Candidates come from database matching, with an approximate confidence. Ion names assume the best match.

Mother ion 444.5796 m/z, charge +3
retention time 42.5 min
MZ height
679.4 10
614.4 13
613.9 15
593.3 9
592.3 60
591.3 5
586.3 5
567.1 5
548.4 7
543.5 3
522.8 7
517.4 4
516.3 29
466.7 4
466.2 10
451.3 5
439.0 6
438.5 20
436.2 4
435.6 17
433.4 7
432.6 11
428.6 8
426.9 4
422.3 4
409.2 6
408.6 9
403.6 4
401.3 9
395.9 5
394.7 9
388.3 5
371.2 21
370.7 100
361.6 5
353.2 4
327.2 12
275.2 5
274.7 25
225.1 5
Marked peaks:
y6++ 370.7
b3 592.3
y4 516.3
y5++ 327.2
b4 679.4
b6++ 466.2
b3 13C 593.3
y3 401.3
b5++ 408.6
b7++ 522.8
y4 13C 517.4
Candidates, best first: {"[TMTpro]-TADSHDLIR": 0.99}
Elemental formula: C50[13C]7H95N15[15N]2O19
Calculated mass: 1330.7166 Da
Mass error: +0.3 ppm
Intensity explained: 52%
Backbone bonds with an ion: 5 of 8
Organism: Streptomyces formicae
Precursor neutral mass: 1330.717 Da
Order taken from the database: T1-D3, I8-R9

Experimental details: The biological source of the sample is Streptomyces formicae. Sample conditions: material: whole-cell biomass; medium: SFM agar; time: 5 days growth. Peptides were produced with trypsin as the protease. Precursors were fragmented using CID; instrument: Orbitrap Eclipse. MS2 resolution: low (0.5 m/z tolerance).